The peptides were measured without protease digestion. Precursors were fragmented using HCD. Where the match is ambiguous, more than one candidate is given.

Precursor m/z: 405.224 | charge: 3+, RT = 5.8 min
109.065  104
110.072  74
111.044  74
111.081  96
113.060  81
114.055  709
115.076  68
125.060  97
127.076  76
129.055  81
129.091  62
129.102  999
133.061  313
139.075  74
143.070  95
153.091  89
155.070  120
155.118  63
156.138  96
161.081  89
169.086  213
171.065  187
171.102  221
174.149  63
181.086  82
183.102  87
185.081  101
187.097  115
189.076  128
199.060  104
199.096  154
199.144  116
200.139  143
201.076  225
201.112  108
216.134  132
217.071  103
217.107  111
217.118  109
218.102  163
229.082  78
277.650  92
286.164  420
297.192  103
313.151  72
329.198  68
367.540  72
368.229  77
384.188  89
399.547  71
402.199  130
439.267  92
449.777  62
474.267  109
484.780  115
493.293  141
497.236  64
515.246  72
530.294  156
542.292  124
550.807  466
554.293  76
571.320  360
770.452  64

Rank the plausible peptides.
(ac)-ADSKAKPAKAAN
Conf.: 99%
Close rivals: none found

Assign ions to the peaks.
b1+ = 114.055, y1+ = 133.061, b2+ = 229.082, y6-NH3++ = 277.650, y6++ = 286.164, AKP internal = 297.192, y10+++ = 329.198, y11+++ = 367.540, AKPA internal = 368.229, precursor-NH3+++ = 399.547, DSKA internal = 402.199, PAKAA internal = 439.267, y9++ = 449.777, y5+ = 474.267, y10-NH3++ = 484.780, y10++ = 493.293, b5-H2O+ = 497.236, b5+ = 515.246, y11-NH3++ = 542.292, y11++ = 550.807, y6-NH3+ = 554.293, y6+ = 571.320, y8+ = 770.452